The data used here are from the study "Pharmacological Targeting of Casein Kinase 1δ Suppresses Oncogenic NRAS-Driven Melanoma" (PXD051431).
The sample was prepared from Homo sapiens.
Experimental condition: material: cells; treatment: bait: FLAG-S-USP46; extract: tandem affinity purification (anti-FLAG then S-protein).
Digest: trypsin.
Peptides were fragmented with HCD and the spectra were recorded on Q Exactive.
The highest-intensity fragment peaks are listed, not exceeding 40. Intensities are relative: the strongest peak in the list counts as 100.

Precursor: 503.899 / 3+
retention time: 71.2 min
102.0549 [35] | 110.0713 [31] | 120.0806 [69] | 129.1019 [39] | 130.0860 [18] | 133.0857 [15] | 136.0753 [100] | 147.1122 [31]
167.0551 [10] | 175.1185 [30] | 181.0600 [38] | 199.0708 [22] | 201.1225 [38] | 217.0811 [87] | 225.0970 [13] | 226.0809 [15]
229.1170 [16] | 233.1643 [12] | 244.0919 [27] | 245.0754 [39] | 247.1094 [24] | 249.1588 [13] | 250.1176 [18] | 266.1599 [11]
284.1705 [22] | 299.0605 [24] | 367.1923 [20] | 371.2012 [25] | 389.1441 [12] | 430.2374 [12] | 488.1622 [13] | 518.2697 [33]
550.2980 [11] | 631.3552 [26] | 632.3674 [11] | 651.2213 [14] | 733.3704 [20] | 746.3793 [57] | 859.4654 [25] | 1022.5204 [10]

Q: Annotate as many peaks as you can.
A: y1 +K (147.1122), y2 +H (284.1705), y3 +S (371.2012), y4 +F (518.2697), y5 +L (631.3552), y6 +D (746.3793), y7 +L (859.4654), y7²⁺ (430.2374), y8 +Y (1022.5204), b2 +DE (245.0754), b4 +EN (488.1622), b5 +Y (651.2213), y1-H2O (129.1019), y1-NH3 (130.0860), y2-H2O (266.1599), a2 (217.0811), int LD-CO (201.1225), int SH (225.0970), int EN-H2O (226.0809), int LD (229.1170), int EN (244.0919), imm E (102.0549), imm H (110.0713), imm F (120.0806), imm Y (136.0753)

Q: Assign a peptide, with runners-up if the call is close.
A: DEENYLDLFSHK
Estimated confidence: 0.99

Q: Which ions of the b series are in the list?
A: b2, b4 and b5.

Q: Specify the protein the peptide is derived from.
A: KH domain-containing, RNA-binding, signal transduction-associated protein 1 (KHDRBS1, Q07666), residues 141 to 152.